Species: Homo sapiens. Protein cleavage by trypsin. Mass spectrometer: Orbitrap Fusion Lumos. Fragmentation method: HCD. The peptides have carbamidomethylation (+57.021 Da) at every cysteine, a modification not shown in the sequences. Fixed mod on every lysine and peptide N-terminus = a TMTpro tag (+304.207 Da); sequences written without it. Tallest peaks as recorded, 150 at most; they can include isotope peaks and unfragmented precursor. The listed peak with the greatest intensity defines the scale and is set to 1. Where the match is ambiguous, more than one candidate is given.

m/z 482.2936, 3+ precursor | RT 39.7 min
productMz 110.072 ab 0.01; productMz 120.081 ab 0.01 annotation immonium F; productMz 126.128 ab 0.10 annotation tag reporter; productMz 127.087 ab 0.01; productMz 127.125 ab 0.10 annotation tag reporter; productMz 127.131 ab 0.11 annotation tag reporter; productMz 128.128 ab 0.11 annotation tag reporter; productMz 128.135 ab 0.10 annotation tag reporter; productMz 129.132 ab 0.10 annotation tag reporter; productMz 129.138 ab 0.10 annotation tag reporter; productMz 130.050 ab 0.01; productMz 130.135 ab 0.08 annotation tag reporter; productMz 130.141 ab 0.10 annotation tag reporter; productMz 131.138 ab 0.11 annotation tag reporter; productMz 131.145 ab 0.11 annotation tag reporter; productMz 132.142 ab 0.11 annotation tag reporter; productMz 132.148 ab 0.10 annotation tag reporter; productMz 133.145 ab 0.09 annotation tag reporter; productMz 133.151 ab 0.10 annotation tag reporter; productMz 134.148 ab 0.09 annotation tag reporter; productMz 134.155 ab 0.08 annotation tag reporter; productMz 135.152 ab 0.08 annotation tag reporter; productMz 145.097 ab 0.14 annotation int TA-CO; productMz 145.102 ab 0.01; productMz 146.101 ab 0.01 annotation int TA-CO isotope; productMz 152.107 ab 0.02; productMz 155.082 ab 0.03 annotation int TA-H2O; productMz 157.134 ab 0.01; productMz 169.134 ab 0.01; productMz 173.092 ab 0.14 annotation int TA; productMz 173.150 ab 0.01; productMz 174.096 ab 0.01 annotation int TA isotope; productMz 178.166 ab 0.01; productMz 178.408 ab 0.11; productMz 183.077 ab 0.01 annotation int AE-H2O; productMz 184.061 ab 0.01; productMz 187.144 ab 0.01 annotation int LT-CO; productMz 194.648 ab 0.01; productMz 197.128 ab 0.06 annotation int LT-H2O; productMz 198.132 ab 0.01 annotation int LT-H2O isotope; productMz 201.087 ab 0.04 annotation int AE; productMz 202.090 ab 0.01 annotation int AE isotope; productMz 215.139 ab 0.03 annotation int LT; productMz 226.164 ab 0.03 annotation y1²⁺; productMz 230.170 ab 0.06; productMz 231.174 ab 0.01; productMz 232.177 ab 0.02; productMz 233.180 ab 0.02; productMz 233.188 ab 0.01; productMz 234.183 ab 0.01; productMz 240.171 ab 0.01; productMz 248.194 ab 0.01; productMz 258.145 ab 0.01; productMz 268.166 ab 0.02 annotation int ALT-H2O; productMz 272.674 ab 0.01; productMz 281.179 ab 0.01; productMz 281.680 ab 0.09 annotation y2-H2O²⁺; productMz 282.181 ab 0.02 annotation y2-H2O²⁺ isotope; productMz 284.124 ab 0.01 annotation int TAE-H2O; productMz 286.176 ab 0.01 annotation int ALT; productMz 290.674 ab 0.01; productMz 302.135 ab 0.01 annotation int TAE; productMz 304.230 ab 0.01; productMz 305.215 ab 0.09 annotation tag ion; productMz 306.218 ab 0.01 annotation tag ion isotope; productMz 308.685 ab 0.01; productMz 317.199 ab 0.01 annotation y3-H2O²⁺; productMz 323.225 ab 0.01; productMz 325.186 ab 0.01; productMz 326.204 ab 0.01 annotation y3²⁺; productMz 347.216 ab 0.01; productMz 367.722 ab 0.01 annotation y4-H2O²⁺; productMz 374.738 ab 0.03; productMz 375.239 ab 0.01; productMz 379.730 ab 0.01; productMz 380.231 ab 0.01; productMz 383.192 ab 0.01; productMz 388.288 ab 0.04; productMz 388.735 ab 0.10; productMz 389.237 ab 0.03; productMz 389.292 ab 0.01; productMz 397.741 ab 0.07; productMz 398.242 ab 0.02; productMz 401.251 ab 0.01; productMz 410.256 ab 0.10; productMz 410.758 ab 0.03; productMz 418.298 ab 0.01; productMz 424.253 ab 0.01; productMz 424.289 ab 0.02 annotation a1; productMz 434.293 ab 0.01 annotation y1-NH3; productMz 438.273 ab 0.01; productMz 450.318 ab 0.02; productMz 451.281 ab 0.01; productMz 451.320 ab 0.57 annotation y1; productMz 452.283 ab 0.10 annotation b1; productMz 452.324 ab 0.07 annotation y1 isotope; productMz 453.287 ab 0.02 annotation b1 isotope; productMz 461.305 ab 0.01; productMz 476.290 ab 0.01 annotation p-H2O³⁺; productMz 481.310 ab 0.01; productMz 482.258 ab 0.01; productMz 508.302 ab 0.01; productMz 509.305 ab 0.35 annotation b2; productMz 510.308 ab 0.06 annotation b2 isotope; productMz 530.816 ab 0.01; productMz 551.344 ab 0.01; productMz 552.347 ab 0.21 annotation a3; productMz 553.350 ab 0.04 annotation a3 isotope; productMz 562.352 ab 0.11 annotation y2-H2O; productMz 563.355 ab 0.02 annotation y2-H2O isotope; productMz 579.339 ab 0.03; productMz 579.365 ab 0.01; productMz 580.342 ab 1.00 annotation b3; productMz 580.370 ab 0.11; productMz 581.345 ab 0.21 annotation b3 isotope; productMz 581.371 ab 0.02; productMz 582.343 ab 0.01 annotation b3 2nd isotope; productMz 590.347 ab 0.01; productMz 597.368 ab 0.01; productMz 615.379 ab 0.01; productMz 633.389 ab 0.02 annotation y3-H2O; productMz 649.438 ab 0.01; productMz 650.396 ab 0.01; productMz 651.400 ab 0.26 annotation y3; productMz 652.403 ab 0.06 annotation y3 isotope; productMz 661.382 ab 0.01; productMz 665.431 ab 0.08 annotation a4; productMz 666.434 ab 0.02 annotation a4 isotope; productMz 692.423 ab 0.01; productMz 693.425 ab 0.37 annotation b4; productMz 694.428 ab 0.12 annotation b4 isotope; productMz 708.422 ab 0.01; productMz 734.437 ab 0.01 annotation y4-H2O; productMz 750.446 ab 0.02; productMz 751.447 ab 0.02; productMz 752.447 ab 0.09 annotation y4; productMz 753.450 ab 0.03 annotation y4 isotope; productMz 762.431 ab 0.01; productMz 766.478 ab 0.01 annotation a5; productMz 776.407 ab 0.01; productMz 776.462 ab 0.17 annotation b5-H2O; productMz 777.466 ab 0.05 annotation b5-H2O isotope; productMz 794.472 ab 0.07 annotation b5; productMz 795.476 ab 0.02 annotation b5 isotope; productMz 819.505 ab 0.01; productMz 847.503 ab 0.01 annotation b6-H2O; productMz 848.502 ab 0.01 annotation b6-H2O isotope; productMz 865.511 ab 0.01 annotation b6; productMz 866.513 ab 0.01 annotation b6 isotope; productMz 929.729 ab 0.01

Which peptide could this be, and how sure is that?
1) FGALTAEK (prob. 99%)

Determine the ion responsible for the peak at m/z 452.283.
That peak, m/z 452.283, is b1: the first residue (F), charge 1+.